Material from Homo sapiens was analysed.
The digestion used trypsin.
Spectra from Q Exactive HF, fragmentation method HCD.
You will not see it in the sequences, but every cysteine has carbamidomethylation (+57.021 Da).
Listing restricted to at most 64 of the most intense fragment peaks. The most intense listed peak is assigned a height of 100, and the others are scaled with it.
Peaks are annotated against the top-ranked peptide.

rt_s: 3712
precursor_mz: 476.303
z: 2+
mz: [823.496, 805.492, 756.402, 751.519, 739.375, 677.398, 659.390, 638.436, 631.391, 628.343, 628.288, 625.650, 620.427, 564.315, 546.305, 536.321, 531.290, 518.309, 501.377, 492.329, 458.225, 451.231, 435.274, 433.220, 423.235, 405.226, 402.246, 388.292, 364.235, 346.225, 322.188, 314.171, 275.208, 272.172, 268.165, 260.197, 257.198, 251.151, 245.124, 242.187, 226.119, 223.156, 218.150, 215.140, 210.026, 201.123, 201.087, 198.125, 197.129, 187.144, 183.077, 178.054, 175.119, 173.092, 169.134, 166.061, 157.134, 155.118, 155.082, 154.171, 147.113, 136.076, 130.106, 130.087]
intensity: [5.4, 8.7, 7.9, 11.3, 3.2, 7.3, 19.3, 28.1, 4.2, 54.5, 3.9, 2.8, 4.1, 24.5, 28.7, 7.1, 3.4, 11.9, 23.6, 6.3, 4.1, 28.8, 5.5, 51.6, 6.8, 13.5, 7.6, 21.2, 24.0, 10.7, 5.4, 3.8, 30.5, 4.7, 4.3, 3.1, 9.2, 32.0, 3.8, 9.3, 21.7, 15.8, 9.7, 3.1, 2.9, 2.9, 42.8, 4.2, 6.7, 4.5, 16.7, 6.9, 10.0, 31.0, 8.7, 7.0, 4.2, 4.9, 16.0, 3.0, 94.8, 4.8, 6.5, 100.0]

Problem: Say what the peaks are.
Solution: 147.113 [y1 +K], 275.208 [y2 +K], 388.292 [y3 +I], 501.377 [y4 +I], 638.436 [y5 +H], 751.519 [y6 +I], 201.087 [b2 +EA], 314.171 [b3 +I], 451.231 [b4 +H], 226.119 [b4 2+], 564.315 [b5 +I], 677.398 [b6 +I], 805.492 [b7 +K], 130.087 [y1-NH3], 257.198 [y2-H2O], 183.077 [b2-H2O], 433.220 [b4-H2O], 546.305 [b5-H2O], 659.390 [b6-H2O], 173.092 [a2], 423.235 [a4], 536.321 [a5], 223.156 [internal IH-CO], 242.187 [internal IK], 251.151 [internal IH], 322.188 [internal AIH], 364.235 [internal IHI], 435.274 [internal AIHI], 492.329 [internal HIIK]

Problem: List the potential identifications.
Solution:
1. EAIHIIKK: 0.99

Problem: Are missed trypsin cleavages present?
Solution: missed=1; after K7.